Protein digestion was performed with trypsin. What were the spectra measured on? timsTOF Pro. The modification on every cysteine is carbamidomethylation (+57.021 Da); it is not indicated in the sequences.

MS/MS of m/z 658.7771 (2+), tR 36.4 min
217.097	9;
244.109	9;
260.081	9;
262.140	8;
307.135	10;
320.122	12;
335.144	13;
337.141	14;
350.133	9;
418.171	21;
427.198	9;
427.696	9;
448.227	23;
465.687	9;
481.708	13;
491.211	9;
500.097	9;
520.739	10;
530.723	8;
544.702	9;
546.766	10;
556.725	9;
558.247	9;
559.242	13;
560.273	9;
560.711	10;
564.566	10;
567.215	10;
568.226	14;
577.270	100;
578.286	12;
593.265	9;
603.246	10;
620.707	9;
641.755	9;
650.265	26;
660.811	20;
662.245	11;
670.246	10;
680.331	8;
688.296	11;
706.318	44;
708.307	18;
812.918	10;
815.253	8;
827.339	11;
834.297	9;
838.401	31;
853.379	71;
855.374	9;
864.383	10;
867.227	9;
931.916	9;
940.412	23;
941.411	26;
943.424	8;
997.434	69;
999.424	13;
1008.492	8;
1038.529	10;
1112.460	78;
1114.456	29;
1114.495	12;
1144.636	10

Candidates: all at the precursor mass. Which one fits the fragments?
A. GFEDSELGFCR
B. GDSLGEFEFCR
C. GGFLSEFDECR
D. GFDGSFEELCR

Which one? D, GFDGSFEELCR. Looking at matched b and y ions, we get 2 for A, 3 for B, 2 for C and 10 for D.

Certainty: confident, 99%
Ion assignments: 335.144 = y2; 448.227 = y3; 577.270 = y4; 706.318 = y5; 853.379 = y6; 427.198 = y6(2+); 940.412 = y7; 997.434 = y8; 1112.460 = y9; 556.725 = y9(2+); 320.122 = b3; 688.296 = y5-H2O; 650.265 = prec-NH3(2+); 427.696 = y6(2+) 13C; 941.411 = y7 13C